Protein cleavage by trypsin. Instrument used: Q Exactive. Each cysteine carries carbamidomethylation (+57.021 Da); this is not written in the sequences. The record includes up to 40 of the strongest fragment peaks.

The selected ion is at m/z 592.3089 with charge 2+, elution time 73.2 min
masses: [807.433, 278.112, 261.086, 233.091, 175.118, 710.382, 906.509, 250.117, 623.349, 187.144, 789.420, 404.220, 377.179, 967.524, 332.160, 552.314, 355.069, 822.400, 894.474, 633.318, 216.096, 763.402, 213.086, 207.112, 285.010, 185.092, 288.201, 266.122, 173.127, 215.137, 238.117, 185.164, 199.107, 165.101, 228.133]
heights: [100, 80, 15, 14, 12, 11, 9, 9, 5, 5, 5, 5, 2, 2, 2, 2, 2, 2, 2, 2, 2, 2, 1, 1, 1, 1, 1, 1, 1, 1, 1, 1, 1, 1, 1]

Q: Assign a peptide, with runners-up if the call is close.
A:
1. YNVPTASYIR (confidence 98%)

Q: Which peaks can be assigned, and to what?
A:
  175.118 y1+
  199.107 int(PT)
  250.117 a2+
  261.086 b2-NH3+
  278.112 b2+
  288.201 y2+
  377.179 b3+
  404.220 y7++
  633.318 int(PTASYI)
  710.382 y6+
  789.420 y7-H2O+
  807.433 y7+
  906.509 y8+

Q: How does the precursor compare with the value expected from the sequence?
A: The m/z should be 592.3089 in theory, so the error is -0.1 ppm.